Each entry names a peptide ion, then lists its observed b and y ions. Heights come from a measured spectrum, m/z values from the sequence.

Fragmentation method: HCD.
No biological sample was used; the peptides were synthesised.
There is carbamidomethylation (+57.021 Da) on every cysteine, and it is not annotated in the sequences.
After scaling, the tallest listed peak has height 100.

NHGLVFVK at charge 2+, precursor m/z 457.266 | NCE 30
(147.113 100) <y1>,(246.181 33) <y2>,(252.109 58) <b2>,(309.131 16) <b3>,(393.250 20) <y3>,(400.245 72) <y7 2+>,(422.215 23) <b4>,(492.318 10) <y4>,(521.283 47) <b5>,(605.402 5) <y5>
(662.424 66) <y6>,(668.352 62) <b6>,(767.420 13) <b7>

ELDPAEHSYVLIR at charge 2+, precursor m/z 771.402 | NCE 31
(175.119 10) <y1>,(243.134 2) <b2>,(288.203 2) <y2>,(358.161 2) <b3>,(401.287 5) <y3>,(444.259 11) <y7 2+>,(500.355 3) <y4>,(508.780 5) <y8 2+>,(544.298 9) <y9 2+>,(592.825 100) <y10 2+>
(650.338 15) <y11 2+>,(655.293 3) <b6>,(663.419 9) <y5>,(706.880 2) <y12 2+>,(750.451 26) <y6>,(792.352 2) <b7>,(887.510 32) <y7>,(1016.552 14) <y8>,(1042.448 1) <b9>,(1087.589 9) <y9>
(1141.516 2) <b10>,(1184.642 25) <y10>,(1254.600 1) <b11>,(1299.669 7) <y11>

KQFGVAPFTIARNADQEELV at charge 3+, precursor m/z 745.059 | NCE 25
(118.086 5) <y1>,(231.170 21) <y2>,(360.213 2) <y3>,(488.766 3) <b9 2+>,(489.255 3) <y4>,(545.308 4) <b10 2+>,(560.319 3) <b5>,(580.827 3) <b11 2+>,(631.356 5) <b6>,(658.877 4) <b12 2+>
(715.899 3) <b13 2+>,(751.417 13) <b14 2+>,(808.931 16) <b15 2+>,(872.960 24) <b16 2+>,(875.477 2) <b8>,(937.481 34) <b17 2+>,(976.525 2) <b9>,(1002.003 100) <b18 2+>,(1058.545 14) <b19 2+>

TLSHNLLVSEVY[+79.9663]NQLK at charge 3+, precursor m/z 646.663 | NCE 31
(147.113 38) <y1>,(215.139 11) <b2>,(260.197 22) <y2>,(333.682 17) <b6 2+>,(388.255 4) <y3>,(390.224 14) <b7 2+>,(422.702 27) <y6 2+>,(483.274 19) <b9 2+>,(502.298 14) <y4>,(530.739 10) <y8 2+>
(553.273 18) <b5>,(666.357 76) <b6>,(745.328 96) <y5>,(779.441 86) <b7>,(844.396 81) <y6>,(878.509 33) <b8>,(965.541 15) <b9>,(973.439 11) <y7>,(1060.471 100) <y8>,(1094.584 12) <b10>
(1159.539 41) <y9>

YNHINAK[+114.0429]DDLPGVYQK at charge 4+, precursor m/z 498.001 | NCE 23
(147.113 3) <y1>,(219.621 2) <y3 2+>,(269.155 2) <y4 2+>,(275.171 2) <y2>,(278.114 2) <b2>,(321.653 2) <b5 2+>,(346.192 100) <y6 2+>,(395.848 2) <b9 3+>,(402.734 2) <y7 2+>,(415.172 4) <b3>
(433.542 9) <b10 3+>,(438.235 21) <y3>,(465.893 4) <b11 3+>,(528.257 5) <b4>,(535.754 3) <b8 2+>,(537.303 8) <y4>,(571.297 2) <y14 3+>,(593.268 16) <b9 2+>,(594.325 40) <y5>,(609.311 4) <y15 3+>
(638.830 3) <y10 2+>,(642.299 9) <b5>,(649.810 43) <b10 2+>,(674.349 2) <y11 2+>,(691.377 54) <y6>,(713.337 7) <b6>,(726.847 16) <b12 2+>,(731.370 1) <y12 2+>,(776.381 3) <b13 2+>,(955.474 1) <b7>

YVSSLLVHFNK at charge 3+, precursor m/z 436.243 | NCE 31
(131.081 3) <y2 2+>,(147.113 61) <y1>,(261.156 35) <y2>,(263.139 27) <b2>,(273.145 7) <y4 2+>,(322.679 6) <y5 2+>,(379.221 23) <y6 2+>,(408.224 56) <y3>,(435.763 52) <y7 2+>,(479.279 20) <y8 2+>
(522.795 47) <y9 2+>,(545.283 94) <y4>,(572.330 6) <y10 2+>,(644.352 100) <y5>,(757.436 89) <y6>,(870.520 35) <y7>,(957.552 11) <y8>,(1044.584 7) <y9>

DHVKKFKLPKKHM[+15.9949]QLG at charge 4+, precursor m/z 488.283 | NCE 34
(189.123 24) <y2>,(253.093 100) <b2>,(304.679 15) <b5 2+>,(352.162 34) <b3>,(378.214 8) <b6 2+>,(399.238 3) <y10 3+>,(407.920 3) <b10 3+>,(442.261 41) <b7 2+>,(477.763 13) <y8 2+>,(480.257 7) <b4>
(490.959 5) <y12 3+>,(496.305 4) <b12 3+>,(498.803 26) <b8 2+>,(533.657 7) <y13 3+>,(534.305 11) <y9 2+>,(547.329 7) <b9 2+>,(566.680 28) <y14 3+>,(588.003 28) <b14 3+>,(598.353 8) <y10 2+>,(601.276 7) <y5>
(608.352 7) <b5>,(611.377 5) <b10 2+>,(625.698 6) <b15 3+>,(671.887 7) <y11 2+>,(735.934 6) <y12 2+>,(954.519 5) <y8>,(996.599 4) <b8>

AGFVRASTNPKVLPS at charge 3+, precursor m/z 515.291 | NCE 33
(129.066 8) <b2>,(203.103 100) <y2>,(276.134 5) <b3>,(316.187 7) <y3>,(320.705 5) <y6 2+>,(452.735 2) <b9 2+>,(501.262 7) <b10 2+>,(531.304 4) <b5>,(565.309 9) <b11 2+>,(585.336 2) <y11 2+>
(602.341 2) <b6>,(614.844 43) <b12 2+>,(634.870 3) <y12 2+>,(640.403 10) <y6>,(671.385 27) <b13 2+>,(689.373 4) <b7>,(708.404 2) <y13 2+>,(736.915 3) <y14 2+>,(790.421 7) <b8>,(904.464 31) <b9>
(1001.516 1) <b10>,(1129.611 2) <b11>

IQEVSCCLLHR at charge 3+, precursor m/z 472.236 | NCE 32
(175.119 47) <y1>,(213.135 2) <y3 2+>,(242.150 27) <b2>,(312.178 61) <y2>,(349.692 4) <y5 2+>,(371.193 8) <b3>,(425.262 63) <y3>,(429.707 25) <y6 2+>,(470.261 5) <b4>,(473.223 70) <y7 2+>
(522.758 22) <y8 2+>,(538.346 32) <y4>,(557.293 2) <b5>,(587.279 17) <y9 2+>,(651.308 7) <y10 2+>,(698.377 56) <y5>,(858.407 33) <y6>,(945.439 100) <y7>,(1044.508 20) <y8>,(1173.550 2) <y9>

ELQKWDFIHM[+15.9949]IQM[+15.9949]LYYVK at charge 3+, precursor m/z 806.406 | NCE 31
(147.113 100) <y1>,(243.134 26) <b2>,(246.181 67) <y2>,(371.193 33) <b3>,(409.245 56) <y3>,(499.287 7) <b4>,(572.308 30) <y4>,(599.306 41) <b9 2+>,(672.824 39) <b10 2+>,(679.336 43) <y10 2+>
(685.392 26) <y5>,(729.366 20) <b11 2+>,(735.878 6) <y11 2+>,(793.395 24) <b12 2+>,(800.394 91) <b6>,(809.412 30) <y12 2+>,(832.427 13) <y6>,(866.913 52) <b13 2+>,(923.455 43) <b14 2+>,(947.462 22) <b7>
(959.965 70) <y14 2+>,(960.486 96) <y7>,(1004.987 19) <b15 2+>,(1024.013 35) <y15 2+>,(1060.546 31) <b8>,(1073.570 31) <y8>,(1088.042 7) <y16 2+>,(1220.605 24) <y9>